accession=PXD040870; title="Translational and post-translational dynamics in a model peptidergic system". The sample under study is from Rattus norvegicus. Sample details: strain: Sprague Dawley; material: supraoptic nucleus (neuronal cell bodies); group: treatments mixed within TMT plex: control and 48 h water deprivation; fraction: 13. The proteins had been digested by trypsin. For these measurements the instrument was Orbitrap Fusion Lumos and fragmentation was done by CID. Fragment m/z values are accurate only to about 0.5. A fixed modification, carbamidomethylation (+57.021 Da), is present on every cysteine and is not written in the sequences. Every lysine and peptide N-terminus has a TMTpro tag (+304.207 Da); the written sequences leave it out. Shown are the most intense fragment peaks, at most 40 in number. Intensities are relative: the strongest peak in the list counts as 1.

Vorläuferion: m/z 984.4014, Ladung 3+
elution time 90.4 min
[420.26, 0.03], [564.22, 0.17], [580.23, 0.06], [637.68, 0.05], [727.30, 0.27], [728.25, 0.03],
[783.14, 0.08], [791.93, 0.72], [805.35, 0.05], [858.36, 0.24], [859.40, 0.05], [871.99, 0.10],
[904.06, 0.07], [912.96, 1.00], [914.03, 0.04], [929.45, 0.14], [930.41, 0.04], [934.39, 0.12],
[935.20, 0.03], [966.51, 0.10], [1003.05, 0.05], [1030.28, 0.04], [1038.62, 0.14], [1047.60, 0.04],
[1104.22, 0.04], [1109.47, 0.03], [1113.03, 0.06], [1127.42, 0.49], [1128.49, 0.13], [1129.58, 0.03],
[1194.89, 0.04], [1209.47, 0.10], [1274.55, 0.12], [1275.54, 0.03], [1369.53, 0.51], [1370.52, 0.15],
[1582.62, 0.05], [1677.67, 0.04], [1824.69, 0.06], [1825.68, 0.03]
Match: DCPQECDCPPNFPTAMYCDNR, probability 0.99
Mods: only the fixed ones
Share of listed intensity explained: 94%
Bond coverage: 12 of 20
Protein match: Fibromodulin (Fmod, P50609)
Species: Rattus norvegicus
Neutral mass: 2950.182 Da
Residues the ladder does not order: P3-Q4, C6-D7, P9-N11, T14-A15, C18-R21
Interpreted peaks:
| m/z | ion |
|---|---|
| 564.22 | y4+ |
| 727.30 | y5+ |
| 858.36 | y6+ |
| 1030.28 | y8+ |
| 1127.42 | y9+ |
| 1274.55 | y10+ |
| 637.68 | y10++ |
| 1582.62 | y13+ |
| 791.93 | y13++ |
| 871.99 | y14++ |
| 420.26 | b1+ |
| 580.23 | b2+ |
| 805.35 | b4+ |
| 934.39 | b5+ |
| 1209.47 | b7+ |
| 1369.53 | b8+ |
| 1677.67 | b11+ |
| 1824.69 | b12+ |
| 912.96 | b12++ |
| 1047.60 | b15++ |
| 1113.03 | b16++ |
| 1109.47 | y9-H2O+ |
| 904.06 | b12-H2O++ |
| 1003.05 | b14-H2O++ |
| 1038.62 | b15-H2O++ |
| 929.45 | y7+ or y15++ |
| 728.25 | y5+ isotope |
| 859.40 | y6+ isotope |
| 935.20 | b5+ isotope |
| 1128.49 | y9+ isotope |
| 1275.54 | y10+ isotope |
| 1370.52 | b8+ isotope |
| 1825.68 | b12+ isotope |